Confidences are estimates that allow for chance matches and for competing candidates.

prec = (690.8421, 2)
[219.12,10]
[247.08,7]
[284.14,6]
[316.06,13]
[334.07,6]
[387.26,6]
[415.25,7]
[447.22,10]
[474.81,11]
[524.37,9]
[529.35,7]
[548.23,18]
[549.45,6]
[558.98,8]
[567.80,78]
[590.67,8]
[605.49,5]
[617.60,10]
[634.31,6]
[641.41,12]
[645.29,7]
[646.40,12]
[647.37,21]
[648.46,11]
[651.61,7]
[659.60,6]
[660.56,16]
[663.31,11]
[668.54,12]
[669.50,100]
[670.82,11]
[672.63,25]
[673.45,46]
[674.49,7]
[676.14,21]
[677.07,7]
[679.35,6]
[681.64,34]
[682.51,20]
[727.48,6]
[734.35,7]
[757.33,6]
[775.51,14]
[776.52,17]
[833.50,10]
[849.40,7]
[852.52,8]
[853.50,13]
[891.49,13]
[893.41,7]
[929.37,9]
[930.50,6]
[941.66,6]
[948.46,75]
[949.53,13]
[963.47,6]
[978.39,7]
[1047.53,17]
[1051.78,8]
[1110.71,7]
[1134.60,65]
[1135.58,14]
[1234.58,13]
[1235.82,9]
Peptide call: FVSVGDLDTYHK
Est. probability: 99%
Alternative assignments: none close
Chemical formula: C63H93N15O20 | Monoisotopic mass: 1379.6721 Da | Precursor mass error: -1.8 ppm | Matched intensity: 49% | Protein: 1-deoxy-D-xylulose 5-phosphate reductoisomerase (dxr, O31753) | Position in protein: 53-64
What each peak is:
219.12: a2
247.08: b2
284.14: y2
316.06: b3-H2O
334.07: b3
415.25: b4-H2O
447.22: y3
474.81: y8++
524.37: y9++
548.23: y4
567.80: y10++
617.60: y11++
645.29: y5-H2O
646.40: y5-NH3
663.31: y5
681.64: precursor-H2O++
776.52: y6
833.50: b8
891.49: y7
948.46: y8
949.53: y8 M+1
1047.53: y9
1134.60: y10
1135.58: y10 M+1
1234.58: b11

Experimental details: Material from Bacillus subtilis subsp. subtilis str. 168 was analysed. Sample conditions: strain: 168 trp+; material: cells; extract: Lys-C digest; method: LTQ Orbitrap Elite, CID. Peptide fragmentation: CID. MS2 resolution: low (0.5 m/z tolerance).